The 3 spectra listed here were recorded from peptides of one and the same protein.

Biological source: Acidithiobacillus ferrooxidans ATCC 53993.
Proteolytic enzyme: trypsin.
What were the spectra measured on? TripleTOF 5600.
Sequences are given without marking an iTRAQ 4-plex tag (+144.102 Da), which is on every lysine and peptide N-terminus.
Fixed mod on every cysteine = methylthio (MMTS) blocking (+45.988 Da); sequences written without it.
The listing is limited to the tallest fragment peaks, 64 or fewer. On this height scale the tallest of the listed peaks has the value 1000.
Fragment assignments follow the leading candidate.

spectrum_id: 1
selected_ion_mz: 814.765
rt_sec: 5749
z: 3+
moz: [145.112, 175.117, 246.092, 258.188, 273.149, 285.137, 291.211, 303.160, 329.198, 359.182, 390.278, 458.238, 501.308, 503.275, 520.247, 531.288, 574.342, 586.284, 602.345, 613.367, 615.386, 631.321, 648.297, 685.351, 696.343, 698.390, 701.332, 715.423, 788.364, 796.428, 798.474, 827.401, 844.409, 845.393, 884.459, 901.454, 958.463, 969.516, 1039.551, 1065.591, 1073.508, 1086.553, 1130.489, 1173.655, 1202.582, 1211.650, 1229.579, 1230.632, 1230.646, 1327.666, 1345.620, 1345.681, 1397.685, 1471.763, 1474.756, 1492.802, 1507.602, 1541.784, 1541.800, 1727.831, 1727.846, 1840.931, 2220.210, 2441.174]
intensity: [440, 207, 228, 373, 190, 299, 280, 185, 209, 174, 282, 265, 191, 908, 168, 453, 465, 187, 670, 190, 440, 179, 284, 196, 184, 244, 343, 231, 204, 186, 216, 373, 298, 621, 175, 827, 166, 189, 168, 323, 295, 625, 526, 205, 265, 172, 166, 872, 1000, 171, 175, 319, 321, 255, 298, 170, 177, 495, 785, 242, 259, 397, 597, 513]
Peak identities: 175.117 is y1+ +R; 648.297 is y5+; 844.409 is y7+ +PV; 901.454 is y8+ +G; 1173.655 is y9+ +K; 1230.646 is y10+ +G; 1345.681 is y11+ +D; 1541.800 is y13+ +PV; 1727.846 is y15+ +GE; 1840.931 is y16+ +L; 685.351 is y18+++ +NV; 258.188 is b1+ +I; 503.275 is b3+ +MN; 602.345 is b4+ +V; 715.423 is b5+ +L; 827.401 is y7-NH3+; 1327.666 is y11-H2O+; 698.390 is b5-NH3+; 884.459 is b7-NH3+; 458.238 is internal MNVL
Putative peptide: IMNVLGEPVDGKGPVQTEDR - almost certain, 99%

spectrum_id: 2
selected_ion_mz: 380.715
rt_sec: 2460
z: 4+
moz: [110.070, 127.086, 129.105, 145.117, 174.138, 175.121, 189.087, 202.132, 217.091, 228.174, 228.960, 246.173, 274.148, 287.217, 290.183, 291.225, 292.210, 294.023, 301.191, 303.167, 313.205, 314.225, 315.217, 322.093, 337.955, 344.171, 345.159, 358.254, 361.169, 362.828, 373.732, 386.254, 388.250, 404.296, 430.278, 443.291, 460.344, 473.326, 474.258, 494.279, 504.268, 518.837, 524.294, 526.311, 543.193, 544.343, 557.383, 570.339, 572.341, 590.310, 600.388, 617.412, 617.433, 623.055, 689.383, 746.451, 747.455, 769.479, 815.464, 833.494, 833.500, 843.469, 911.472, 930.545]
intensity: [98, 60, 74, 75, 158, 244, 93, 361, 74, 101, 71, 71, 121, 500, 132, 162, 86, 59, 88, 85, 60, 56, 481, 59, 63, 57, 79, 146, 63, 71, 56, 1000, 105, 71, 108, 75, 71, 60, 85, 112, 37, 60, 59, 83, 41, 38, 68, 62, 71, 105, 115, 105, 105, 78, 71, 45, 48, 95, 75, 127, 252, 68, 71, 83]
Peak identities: 175.121 is y1+ +R; 617.412 is y4+ +GLK; 746.451 is y5+ +E; 373.732 is y5++; 833.494 is y6+ +S; 930.545 is y7+ +P; 202.132 is b1+ +G; 315.217 is b2+ +I; 386.254 is b3+ +A; 590.310 is b5+ +M(ox)G; 600.388 is y4-NH3+; 526.311 is b5-CH4SO+; 174.138 is a1+; 287.217 is a2+; 358.254 is a3+
Putative peptide: GIAM(ox)GPSEGLKR - almost certain, 99%

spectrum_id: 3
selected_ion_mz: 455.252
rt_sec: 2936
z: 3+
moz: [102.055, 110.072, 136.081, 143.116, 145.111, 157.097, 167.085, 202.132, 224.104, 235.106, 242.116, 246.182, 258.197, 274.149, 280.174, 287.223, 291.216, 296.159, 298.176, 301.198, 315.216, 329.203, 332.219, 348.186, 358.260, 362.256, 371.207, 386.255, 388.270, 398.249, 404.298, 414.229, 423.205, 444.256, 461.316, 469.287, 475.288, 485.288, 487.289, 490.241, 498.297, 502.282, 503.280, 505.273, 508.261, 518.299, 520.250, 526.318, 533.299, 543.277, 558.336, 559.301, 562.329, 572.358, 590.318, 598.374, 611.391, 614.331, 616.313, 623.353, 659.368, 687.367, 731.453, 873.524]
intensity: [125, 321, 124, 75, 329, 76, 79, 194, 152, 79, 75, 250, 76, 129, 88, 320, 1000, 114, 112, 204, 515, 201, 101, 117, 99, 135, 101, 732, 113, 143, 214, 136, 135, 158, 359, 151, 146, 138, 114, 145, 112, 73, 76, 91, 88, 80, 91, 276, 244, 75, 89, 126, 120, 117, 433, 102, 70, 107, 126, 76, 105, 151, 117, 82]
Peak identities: 291.216 is y1+ +K; 404.298 is y2+ +L; 461.316 is y3+ +G; 202.132 is b1+ +G; 315.216 is b2+ +I; 386.255 is b3+ +A; 590.318 is b5+ +M(ox)G; 687.367 is b6+ +P; 572.358 is y4-H2O+; 287.223 is a2+; 358.260 is a3+; 659.368 is a6+; 224.104 is internal GPS-H2O; 242.116 is internal GPS; 102.055 is Imm-E; 145.111 is tag ion
Putative peptide: GIAM(ox)GPSEGLK - almost certain, 99%

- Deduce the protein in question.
  ATP synthase subunit beta (atpD, A0A2W1K1F3).

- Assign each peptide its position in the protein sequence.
  GIAMGPSEGLK (60-70), GIAMGPSEGLKR (60-71), IMNVLGEPVDGKGPVQTEDR (94-113).

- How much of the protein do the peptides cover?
  The coverage comes to 32 of 469 residues, or 7%.